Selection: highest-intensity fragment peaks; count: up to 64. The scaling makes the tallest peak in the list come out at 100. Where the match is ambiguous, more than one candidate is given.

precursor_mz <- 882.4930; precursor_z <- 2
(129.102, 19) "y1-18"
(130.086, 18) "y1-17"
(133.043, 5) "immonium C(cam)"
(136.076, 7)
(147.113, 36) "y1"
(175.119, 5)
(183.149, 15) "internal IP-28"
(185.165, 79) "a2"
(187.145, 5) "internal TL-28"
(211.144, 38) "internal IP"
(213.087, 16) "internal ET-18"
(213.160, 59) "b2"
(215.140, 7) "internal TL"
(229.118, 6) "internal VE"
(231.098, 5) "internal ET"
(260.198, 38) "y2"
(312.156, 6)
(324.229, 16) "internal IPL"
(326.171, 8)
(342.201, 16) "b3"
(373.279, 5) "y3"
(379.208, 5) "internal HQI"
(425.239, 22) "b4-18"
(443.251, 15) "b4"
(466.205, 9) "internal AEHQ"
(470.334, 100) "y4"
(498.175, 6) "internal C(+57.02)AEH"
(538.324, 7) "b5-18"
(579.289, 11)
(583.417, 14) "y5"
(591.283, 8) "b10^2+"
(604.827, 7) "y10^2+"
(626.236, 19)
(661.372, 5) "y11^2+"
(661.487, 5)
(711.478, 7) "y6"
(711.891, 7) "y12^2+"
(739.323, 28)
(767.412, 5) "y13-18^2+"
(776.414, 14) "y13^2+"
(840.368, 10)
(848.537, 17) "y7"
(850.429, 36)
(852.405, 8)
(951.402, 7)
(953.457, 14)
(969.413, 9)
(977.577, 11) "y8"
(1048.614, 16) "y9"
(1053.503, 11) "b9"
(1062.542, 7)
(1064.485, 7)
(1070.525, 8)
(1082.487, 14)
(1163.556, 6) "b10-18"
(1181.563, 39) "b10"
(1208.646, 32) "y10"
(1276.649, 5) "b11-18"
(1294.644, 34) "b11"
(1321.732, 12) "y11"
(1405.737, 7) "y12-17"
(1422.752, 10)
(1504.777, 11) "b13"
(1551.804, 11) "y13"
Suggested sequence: LVETLC(+57.02)AEHQIPLIK 0.99
Molecular formula: C79H134N20O23S
Calculated mass: 1762.9651 Da
Precursor error: +3.6 ppm
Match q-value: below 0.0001
Protein match: Small ribosomal subunit protein eS12 (rps-12, P49196)
Order taken from the database: L1-V2

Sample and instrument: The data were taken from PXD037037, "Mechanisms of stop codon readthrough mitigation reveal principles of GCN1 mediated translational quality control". The study's record names Caenorhabditis elegans and Homo sapiens. Digestion of the proteins employed trypsin. How were the spectra acquired? On Q Exactive HF, using HCD.